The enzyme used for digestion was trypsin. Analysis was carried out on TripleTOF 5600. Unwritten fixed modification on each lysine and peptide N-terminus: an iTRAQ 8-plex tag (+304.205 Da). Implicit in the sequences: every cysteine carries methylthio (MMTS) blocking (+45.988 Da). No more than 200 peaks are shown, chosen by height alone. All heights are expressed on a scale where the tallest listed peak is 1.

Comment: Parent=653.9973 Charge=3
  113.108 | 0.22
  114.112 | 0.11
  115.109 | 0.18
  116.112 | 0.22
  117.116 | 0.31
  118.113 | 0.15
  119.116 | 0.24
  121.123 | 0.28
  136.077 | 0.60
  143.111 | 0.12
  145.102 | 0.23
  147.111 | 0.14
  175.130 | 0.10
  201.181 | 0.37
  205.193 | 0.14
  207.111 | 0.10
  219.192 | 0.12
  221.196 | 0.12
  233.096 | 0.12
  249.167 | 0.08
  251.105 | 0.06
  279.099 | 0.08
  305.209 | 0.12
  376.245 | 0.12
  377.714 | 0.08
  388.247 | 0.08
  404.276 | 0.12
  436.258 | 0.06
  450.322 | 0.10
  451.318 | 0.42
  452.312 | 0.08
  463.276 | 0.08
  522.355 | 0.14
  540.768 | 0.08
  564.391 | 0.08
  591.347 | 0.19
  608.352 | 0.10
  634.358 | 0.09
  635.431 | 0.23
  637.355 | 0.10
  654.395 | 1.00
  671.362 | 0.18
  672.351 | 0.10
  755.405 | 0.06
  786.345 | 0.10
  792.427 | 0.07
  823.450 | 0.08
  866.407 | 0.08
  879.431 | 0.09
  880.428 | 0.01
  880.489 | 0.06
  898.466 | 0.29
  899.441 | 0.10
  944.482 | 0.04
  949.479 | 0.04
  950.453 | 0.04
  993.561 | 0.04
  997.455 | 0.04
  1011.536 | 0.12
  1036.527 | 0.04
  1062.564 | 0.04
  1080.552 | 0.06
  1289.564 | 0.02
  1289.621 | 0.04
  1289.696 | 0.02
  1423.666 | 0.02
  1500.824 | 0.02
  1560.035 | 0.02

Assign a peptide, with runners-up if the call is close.
TGQYSGIYDCAK (0.99)

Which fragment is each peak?
Y immonium (136.077), y1 (451.318), tag reporter (117.116), b6 (898.466), tag reporter (121.123), tag reporter (119.116), tag reporter (113.108), tag reporter (116.112), b3 (591.347), y3 (671.362), tag reporter (115.109), tag reporter (118.113), y2 (522.355), b7 (1011.536), tag reporter (114.112), b2 (463.276), b9 (1289.621)

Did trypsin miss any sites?
There are none.

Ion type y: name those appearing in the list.
y1, y2 and y3.